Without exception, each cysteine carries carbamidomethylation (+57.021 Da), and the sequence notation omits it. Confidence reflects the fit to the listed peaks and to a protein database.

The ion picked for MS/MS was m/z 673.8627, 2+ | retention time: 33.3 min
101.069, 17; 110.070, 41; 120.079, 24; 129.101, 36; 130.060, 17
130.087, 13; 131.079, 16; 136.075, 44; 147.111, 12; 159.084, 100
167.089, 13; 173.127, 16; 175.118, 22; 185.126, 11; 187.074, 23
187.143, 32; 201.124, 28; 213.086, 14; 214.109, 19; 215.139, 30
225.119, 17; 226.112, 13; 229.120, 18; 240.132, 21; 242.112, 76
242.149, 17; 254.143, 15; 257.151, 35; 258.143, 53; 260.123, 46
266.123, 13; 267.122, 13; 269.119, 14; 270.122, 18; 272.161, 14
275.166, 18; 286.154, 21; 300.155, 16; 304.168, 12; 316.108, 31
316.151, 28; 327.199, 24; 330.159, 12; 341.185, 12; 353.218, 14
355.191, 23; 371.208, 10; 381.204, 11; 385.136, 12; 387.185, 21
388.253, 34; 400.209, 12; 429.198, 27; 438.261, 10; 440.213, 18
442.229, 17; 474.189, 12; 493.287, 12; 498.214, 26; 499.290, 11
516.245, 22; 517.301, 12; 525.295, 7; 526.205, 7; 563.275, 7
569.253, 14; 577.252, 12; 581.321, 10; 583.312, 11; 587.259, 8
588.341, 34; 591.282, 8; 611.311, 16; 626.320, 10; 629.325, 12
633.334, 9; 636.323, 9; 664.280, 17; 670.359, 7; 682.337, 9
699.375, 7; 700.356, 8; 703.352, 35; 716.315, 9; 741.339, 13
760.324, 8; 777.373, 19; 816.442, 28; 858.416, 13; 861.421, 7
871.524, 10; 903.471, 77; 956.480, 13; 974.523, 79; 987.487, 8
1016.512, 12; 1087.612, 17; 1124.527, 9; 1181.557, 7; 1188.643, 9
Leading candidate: SATLASIDAELQK
Certainty: 99%
Precursor error: +1.4 ppm
Backbone bonds with an ion: 11 of 12
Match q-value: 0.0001
Protein's organism: Oryctolagus cuniculus
Observed mass: 1345.711 Da
Stretches of unproven order: S1-A2
Peak assignments:
y(1)-H2O	129.101
y(1)-NH3	130.087
a(2)	131.079
y(1)	147.111
b(3)-H2O	242.112
y(2)-NH3	258.143
b(3)	260.123
int LAS	272.161
y(2)	275.166
int IDA	300.155
int SID	316.151
b(4)-H2O	355.191
int ASID	387.185
y(3)	388.253
y(7)-NH3²⁺	400.209
int IDAE	429.198
int AELQ	442.229
y(4)-H2O	499.290
y(4)	517.301
y(5)	588.341
y(6)	703.352
y(7)	816.442
y(8)	903.471
y(9)	974.523
y(10)	1087.612
y(11)	1188.643

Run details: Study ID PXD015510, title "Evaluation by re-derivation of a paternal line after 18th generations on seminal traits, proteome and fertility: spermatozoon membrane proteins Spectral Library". Sample origin: Oryctolagus cuniculus cuniculus. Conditions of this sample: strain: paternal line R; material: spermatozoa. Digestion enzyme: trypsin. Which instrument? TripleTOF 5600.